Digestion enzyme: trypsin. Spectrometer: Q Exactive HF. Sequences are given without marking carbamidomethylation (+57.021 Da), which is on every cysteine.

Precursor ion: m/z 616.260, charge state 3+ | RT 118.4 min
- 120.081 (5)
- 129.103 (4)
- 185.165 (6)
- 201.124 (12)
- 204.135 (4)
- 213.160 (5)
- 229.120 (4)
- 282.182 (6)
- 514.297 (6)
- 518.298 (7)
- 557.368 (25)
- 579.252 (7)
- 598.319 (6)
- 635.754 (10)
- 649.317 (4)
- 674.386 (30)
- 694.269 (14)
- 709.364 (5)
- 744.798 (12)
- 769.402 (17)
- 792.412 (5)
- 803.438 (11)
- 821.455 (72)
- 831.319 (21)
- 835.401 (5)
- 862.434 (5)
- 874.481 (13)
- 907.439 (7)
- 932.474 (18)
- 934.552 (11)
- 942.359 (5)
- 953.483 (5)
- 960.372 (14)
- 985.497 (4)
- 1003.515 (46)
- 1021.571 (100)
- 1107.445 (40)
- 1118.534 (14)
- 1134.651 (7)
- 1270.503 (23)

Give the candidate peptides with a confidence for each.
STGISMYFEHDMEDGK (almost certain, 99%)

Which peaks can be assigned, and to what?
y9: 1107.445
y10: 1270.503
y7: 831.319
y8: 960.372
y6: 694.269
y12++: 744.798
y10++: 635.754
y5: 579.252
y8-H2O: 942.359
imm(F): 120.081
y2: 204.135
y1-H2O: 129.103

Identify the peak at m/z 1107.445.
The peak at m/z 1107.445 is the ion y9, which here means the last 9 residues (FEHDMEDGK), charge 1+.

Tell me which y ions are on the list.
y2, y5, y6, y7, y8, y9, y10 and y12.

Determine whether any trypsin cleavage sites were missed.
None present.